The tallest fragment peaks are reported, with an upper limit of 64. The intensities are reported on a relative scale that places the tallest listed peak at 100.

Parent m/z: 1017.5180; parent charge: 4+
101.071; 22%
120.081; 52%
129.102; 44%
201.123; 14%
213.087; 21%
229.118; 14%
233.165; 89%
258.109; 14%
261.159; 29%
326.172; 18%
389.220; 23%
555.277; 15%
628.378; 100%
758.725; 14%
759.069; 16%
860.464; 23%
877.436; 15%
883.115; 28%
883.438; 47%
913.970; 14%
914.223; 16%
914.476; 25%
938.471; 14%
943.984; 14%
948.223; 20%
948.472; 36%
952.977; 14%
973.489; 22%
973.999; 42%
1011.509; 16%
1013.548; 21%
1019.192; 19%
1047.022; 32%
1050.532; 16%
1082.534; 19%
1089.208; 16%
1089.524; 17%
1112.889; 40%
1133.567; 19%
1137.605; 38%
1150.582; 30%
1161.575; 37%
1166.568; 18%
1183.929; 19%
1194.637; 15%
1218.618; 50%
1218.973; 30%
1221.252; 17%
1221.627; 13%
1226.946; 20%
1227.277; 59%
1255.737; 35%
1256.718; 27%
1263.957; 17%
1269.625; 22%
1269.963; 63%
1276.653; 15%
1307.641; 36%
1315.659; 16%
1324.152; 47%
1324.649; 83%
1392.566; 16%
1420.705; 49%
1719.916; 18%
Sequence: EVISPGHPEDFVLPDLGTAFAEMDEDPRLTEKDKLR (prob. 60%) / another sequence or form (prob. 40%)
Fragment annotation: 120.081 is immonium F; 201.123 is a2; 229.118 is b2; 326.172 is internal LPD; 555.277 is internal PDLGTA; 628.378 is y10++; 883.115 is y23+++; 973.489 is y16++; 973.999 is y16++ iso1; 1047.022 is y17++; 1082.534 is y18++; 1161.575 is b22++; 1255.737 is y10; 1307.641 is b12; 1315.659 is y23-NH3++; 1324.152 is y23++; 1324.649 is y23++ iso1; 1420.705 is b13

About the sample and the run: Sample from Akkermansia muciniphila ATCC BAA-835. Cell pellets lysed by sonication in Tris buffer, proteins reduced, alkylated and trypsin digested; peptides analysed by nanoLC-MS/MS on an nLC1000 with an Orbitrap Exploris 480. Conditions of this sample: strain: MucT (ATCC BAA-835); material: cells; medium: basal medium; treatment: vehicle control; time: 21 h. The enzyme used for digestion was trypsin. Mass spectrometer Orbitrap Exploris 480, fragmentation HCD.